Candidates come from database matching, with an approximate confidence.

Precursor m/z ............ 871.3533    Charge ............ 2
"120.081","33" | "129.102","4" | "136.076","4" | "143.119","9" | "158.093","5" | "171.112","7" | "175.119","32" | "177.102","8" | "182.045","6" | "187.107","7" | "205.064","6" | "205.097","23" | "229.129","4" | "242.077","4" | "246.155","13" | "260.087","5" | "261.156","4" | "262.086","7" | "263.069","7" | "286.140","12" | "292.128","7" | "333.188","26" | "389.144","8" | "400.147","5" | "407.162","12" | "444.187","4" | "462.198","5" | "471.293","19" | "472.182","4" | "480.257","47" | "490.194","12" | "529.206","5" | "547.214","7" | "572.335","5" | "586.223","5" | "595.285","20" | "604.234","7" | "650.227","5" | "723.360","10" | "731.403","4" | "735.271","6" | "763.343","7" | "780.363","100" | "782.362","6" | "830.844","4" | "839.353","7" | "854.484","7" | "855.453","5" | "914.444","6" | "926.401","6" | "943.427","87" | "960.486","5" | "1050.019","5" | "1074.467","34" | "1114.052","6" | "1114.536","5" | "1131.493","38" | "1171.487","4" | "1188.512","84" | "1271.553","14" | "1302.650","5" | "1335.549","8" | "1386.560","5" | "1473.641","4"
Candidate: FGSDM[Oxidation]GGMYGQDFSAR
Estimated probability: 99%
Monoisotopic mass: 1740.6872 Da | Precursor error: +2.8 ppm | Intensity explained: 77% | Backbone bonds with an ion: 13 of 15 | Protein match: Oxidoreductase (FRAAL0954, Q0RS45) | Protein's organism: Frankia alni | Observed mass: 1740.692 Da
Fragment assignments: {"immonium F": 120.081, "immonium Y": 136.076, "y_1-NH3": 158.093, "y_1": 175.119, "a_2": 177.102, "int(M[Oxidation]G)": 205.064, "b_2": 205.097, "y_2-NH3": 229.129, "int(GSD-H2O)": 242.077, "y_2": 246.155, "int(GSD)": 260.087, "int(M[Oxidation]GG)": 262.086, "int(DM[Oxidation])": 263.069, "b_3": 292.128, "y_3": 333.188, "b_4-H2O": 389.144, "y_4": 480.257, "b_5-CH4SO": 490.194, "b_6-CH4SO": 547.214, "y_5": 595.285, "b_7-CH4SO": 604.234, "b_7-H2O": 650.227, "y_7-NH3": 763.343, "y_7": 780.363, "p-CH4SO^2": 839.353, "y_8-NH3": 926.401, "y_8": 943.427, "y_9": 1074.467, "y_10": 1131.493, "y_11-NH3": 1171.487, "y_11": 1188.512, "y_12-CH4SO": 1271.553, "y_12": 1335.549}

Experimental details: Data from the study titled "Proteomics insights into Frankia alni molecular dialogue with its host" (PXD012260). Organism(s): Frankia alni ACN14a. Conditions of this sample: strain: ACN14a. The protease here was trypsin. Data were collected on Q Exactive.